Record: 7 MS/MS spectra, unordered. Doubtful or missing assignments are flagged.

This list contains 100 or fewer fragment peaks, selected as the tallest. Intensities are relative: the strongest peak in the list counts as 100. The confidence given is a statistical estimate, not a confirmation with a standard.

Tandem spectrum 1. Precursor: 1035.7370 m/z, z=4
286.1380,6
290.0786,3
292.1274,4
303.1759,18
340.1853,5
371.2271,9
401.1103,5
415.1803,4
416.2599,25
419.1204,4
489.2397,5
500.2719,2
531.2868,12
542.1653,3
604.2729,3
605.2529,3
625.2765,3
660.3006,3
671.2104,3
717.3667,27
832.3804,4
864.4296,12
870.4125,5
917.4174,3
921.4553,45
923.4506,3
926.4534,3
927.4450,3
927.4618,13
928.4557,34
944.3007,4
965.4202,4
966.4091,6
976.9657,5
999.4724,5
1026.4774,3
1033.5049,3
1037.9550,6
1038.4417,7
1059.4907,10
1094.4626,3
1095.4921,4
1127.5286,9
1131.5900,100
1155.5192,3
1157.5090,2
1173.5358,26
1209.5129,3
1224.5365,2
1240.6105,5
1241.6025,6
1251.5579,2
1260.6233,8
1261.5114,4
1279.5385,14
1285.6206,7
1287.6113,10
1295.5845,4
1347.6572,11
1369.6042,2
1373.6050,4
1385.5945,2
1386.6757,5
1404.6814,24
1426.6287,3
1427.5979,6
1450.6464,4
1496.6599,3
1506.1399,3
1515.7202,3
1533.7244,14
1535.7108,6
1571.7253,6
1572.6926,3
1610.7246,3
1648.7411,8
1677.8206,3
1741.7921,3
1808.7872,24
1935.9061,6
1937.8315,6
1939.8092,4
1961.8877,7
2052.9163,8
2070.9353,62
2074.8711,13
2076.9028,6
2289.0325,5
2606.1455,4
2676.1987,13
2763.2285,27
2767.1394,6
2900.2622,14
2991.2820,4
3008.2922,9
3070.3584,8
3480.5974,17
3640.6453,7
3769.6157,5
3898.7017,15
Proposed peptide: IKEEC[Carbamidomethyl]PLEAGLHSSSNVTIHEC[Carbamidomethyl]DEGSEPLGFWDALGR
Estimated confidence: 0.99
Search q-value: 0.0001; Observed mass: 4138.919 Da
Annotated peaks: 290.0786 is int EC[Carbamidomethyl], 340.1853 is int PLE, 371.2271 is b3, 401.1103 is int EEC[Carbamidomethyl]-H2O, 416.2599 is y4, 419.1204 is int EEC[Carbamidomethyl], 500.2719 is b4, 531.2868 is y5, 542.1653 is int HEC[Carbamidomethyl]D, 660.3006 is b5, 717.3667 is y6, 864.4296 is y7, 921.4553 is y8, 926.4534 is b17++, 976.9657 is b18++, 999.4724 is b8, 1033.5049 is b19++, 1037.9550 is y18++, 1127.5286 is b10, 1131.5900 is y10, 1240.6105 is b11, 1251.5579 is y22++, 1260.6233 is y11, 1295.5845 is b23-NH3++, 1347.6572 is y12, 1373.6050 is y25-NH3++, 1386.6757 is y13-H2O, 1404.6814 is y13, 1450.6464 is y26++, 1496.6599 is b27-NH3++, 1515.7202 is y14-H2O, 1533.7244 is y14, 1535.7108 is y28++, 1648.7411 is y15, 1808.7872 is y16, 1935.9061 is b18-NH3, 1937.8315 is y17, 2074.8711 is y18, 2289.0325 is y20, 2676.1987 is y24, 2763.2285 is y25, 2900.2622 is y26, 2991.2820 is b27-H2O, 3070.3584 is y28, 3480.5974 is y32, 3640.6453 is y33, 3769.6157 is y34, 3898.7017 is y35

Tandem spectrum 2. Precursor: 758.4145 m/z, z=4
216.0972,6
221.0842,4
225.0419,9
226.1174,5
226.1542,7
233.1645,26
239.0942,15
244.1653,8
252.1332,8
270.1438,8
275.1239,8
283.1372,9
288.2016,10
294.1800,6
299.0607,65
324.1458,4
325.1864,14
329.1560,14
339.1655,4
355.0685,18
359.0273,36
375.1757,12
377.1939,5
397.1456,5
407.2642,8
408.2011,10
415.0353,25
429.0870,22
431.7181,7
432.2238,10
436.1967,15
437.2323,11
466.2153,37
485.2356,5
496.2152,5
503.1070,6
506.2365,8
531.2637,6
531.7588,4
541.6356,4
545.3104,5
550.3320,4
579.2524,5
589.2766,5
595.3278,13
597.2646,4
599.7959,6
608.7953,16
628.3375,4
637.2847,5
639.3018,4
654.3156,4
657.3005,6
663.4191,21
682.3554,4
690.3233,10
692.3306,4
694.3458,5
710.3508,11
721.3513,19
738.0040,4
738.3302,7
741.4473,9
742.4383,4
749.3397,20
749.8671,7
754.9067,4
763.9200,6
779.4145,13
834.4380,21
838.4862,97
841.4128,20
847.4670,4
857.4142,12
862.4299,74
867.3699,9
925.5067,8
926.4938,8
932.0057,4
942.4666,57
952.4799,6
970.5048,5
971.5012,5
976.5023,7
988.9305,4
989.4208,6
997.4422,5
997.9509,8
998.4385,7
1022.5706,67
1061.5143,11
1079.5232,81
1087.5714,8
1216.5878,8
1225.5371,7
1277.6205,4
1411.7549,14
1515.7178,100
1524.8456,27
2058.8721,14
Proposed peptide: RGDHPWIPKPVQIPATSQPSPPVLGMPK
Estimated confidence: 0.99
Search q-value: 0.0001; Observed mass: 3029.629 Da
Annotated peaks: 226.1542 is y2-H2O, 244.1653 is y2, 252.1332 is int PAT-H2O, 270.1438 is int PAT, 294.1800 is int PPV, 325.1864 is int PVQ, 329.1560 is b3, 375.1757 is b6++, 407.2642 is int PPVL, 431.7181 is b7++, 432.2238 is y4, 466.2153 is b4, 485.2356 is int PATSQ, 545.3104 is y5, 550.3320 is int PKPVQ, 595.3278 is int PPVLGM, 663.4191 is int PKPVQI, 721.3513 is a6, 749.3397 is b6, 834.4380 is a7, 838.4862 is y8, 862.4299 is b7, 925.5067 is y9, 932.0057 is b17-H2O++, 942.4666 is b8-NH3, 1022.5706 is y10, 1087.5714 is b9, 1411.7549 is b12, 1524.8456 is b13

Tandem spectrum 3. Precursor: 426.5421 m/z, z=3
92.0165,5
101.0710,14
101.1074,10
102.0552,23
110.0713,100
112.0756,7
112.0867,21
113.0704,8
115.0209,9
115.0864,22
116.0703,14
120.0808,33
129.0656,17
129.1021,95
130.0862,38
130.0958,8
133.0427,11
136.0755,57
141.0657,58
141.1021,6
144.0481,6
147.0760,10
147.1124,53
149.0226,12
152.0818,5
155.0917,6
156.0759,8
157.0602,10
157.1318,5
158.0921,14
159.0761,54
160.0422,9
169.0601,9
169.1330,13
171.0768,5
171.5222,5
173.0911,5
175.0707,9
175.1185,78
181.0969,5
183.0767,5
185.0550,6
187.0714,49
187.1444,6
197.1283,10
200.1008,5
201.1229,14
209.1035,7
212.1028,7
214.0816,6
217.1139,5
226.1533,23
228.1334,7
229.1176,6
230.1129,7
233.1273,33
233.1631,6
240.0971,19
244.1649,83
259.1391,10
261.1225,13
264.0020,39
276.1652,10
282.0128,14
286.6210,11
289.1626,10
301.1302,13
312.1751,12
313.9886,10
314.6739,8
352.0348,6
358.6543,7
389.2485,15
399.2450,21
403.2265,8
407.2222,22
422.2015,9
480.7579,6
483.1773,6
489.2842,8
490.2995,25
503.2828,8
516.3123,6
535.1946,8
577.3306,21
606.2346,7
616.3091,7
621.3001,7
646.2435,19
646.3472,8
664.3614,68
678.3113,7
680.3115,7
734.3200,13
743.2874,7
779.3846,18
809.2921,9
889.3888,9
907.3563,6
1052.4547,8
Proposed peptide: KPYC[Carbamidomethyl]NAHYPK
Estimated confidence: 0.99
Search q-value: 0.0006; Observed mass: 1276.604 Da
Annotated peaks: 101.1074 is a1, 110.0713 is H immonium, 129.1021 is y1-H2O, 130.0862 is y1-NH3, 133.0427 is C(cam) immonium, 136.0755 is Y immonium, 147.1124 is y1, 226.1533 is b2, 244.1649 is y2, 358.6543 is b6-H2O++, 407.2222 is y3, 535.1946 is int PYC[Carbamidomethyl]N, 734.3200 is b6, 743.2874 is int PYC[Carbamidomethyl]NAH, 889.3888 is y7, 1052.4547 is y8

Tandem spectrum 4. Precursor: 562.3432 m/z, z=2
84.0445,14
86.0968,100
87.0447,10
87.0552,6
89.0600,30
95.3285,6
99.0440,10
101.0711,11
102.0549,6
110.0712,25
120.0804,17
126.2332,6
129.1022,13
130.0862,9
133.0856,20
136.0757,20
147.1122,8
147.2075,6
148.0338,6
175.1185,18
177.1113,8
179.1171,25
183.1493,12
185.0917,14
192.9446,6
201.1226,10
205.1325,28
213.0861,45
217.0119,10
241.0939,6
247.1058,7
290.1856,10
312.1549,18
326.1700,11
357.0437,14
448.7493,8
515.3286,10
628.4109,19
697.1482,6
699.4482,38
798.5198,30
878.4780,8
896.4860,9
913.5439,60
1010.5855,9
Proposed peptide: LPDVALNLLR
Estimated confidence: 0.99
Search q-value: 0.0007; Observed mass: 1122.672 Da
Annotated peaks: 86.0968 is L/I immonium, 87.0552 is N immonium, 175.1185 is y1, 183.1493 is a2, 185.0917 is int PD-CO, 213.0861 is int PD, 312.1549 is int PDV, 326.1700 is b3, 515.3286 is y4, 628.4109 is y5, 699.4482 is y6, 798.5198 is y7, 913.5439 is y8

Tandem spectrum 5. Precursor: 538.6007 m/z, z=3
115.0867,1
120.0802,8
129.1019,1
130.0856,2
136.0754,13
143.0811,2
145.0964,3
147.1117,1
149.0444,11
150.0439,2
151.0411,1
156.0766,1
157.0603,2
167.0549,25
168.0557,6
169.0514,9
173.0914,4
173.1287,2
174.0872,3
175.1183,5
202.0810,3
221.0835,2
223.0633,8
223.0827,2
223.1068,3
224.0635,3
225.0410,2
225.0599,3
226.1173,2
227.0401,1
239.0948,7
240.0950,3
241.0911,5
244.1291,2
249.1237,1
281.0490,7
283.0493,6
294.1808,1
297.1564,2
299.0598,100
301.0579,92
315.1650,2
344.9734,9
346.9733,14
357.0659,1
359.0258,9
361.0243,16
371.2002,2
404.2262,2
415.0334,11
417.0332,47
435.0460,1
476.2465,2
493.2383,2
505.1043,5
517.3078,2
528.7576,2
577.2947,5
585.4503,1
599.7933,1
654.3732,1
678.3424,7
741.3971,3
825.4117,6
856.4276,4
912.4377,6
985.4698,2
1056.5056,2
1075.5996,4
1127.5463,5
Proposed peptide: NSLTAAAEDSHIQTR
Estimated confidence: 0.90
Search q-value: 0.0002; Observed mass: 1612.780 Da
Annotated peaks: 174.0872 is a2, 175.1183 is y1, 202.0810 is b2, 297.1564 is b3-H2O, 315.1650 is b3, 371.2002 is y6++, 404.2262 is y3, 493.2383 is y8++, 517.3078 is y4, 528.7576 is y9++, 599.7933 is y11++, 654.3732 is y5, 741.3971 is y6, 856.4276 is y7, 985.4698 is y8, 1056.5056 is y9, 1127.5463 is y10

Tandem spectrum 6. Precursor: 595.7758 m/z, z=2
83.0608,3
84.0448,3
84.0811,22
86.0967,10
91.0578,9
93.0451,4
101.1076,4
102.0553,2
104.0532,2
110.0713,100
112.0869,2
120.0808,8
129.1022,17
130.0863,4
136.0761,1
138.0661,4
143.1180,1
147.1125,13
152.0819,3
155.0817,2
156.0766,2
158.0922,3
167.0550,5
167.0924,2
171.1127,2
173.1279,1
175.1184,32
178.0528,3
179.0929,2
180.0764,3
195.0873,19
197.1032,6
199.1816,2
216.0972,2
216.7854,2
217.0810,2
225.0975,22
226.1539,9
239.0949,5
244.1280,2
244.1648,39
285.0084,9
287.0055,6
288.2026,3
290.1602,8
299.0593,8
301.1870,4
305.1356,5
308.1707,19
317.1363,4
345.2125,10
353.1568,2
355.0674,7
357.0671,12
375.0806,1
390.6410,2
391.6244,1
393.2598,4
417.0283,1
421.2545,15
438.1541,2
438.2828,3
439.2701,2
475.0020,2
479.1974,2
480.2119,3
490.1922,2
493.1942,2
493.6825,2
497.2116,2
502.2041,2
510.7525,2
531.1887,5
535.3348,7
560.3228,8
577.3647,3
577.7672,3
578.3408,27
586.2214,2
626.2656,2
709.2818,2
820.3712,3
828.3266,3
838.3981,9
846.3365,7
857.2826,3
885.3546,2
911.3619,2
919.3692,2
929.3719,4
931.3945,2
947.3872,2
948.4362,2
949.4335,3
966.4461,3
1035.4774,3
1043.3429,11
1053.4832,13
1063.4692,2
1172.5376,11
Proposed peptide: HSQGSFSDTPK
Estimated confidence: 0.99
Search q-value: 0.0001; Observed mass: 1189.537 Da
Annotated peaks: 84.0448 is Q-NH3 immonium, 84.0811 is K-NH3 immonium, 101.1076 is K immonium, 110.0713 is H immonium, 120.0808 is F immonium, 129.1022 is y1-H2O, 130.0863 is y1-NH3, 147.1125 is y1, 197.1032 is a2, 225.0975 is b2, 226.1539 is y2-H2O, 244.1648 is y2, 345.2125 is y3, 353.1568 is b3, 479.1974 is b5-H2O, 497.2116 is b5, 626.2656 is b6-H2O, 828.3266 is b8-H2O, 838.3981 is y8, 846.3365 is b8, 929.3719 is b9-H2O, 947.3872 is b9, 948.4362 is y9-H2O, 949.4335 is y9-NH3, 966.4461 is y9, 1035.4774 is y10-H2O, 1053.4832 is y10

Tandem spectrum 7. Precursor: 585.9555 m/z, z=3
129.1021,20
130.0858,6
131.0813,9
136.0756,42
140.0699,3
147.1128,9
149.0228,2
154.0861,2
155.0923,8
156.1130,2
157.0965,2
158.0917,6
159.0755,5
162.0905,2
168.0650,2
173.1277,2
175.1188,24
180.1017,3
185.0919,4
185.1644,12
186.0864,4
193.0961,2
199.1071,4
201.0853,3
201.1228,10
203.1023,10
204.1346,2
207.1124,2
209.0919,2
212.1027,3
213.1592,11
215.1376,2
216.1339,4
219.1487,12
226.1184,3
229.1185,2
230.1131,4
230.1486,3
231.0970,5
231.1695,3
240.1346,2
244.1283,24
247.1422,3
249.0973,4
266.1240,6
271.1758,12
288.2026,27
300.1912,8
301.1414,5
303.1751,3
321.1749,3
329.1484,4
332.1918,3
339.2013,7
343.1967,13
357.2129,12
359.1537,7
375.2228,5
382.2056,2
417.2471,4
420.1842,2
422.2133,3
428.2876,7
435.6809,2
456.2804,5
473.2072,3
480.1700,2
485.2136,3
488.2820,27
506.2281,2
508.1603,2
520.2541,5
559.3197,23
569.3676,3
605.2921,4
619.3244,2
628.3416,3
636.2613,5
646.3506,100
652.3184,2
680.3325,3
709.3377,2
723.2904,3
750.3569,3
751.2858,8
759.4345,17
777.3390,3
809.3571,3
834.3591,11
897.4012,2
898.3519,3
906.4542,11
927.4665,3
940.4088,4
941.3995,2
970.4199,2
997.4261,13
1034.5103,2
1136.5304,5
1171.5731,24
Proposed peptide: KTM[Oxidation]EWFTVLEHYR
Estimated confidence: 0.50
Observed mass: 1754.845 Da
Annotated peaks: 136.0756 is Y immonium, 158.0917 is y1-NH3, 175.1188 is y1, 230.1486 is b2, 420.1842 is b6++, 506.2281 is b4, 520.2541 is b8++, 940.4088 is b7

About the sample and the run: Sample species: Rattus norvegicus. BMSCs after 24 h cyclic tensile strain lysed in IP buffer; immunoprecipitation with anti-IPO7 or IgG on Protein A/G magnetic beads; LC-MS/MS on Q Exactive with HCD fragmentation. Enzyme: trypsin. The experiment used Q Exactive as its mass spectrometer. Peaks come from MaxQuant's processed lists, in which most multiply charged fragments are given as 1+.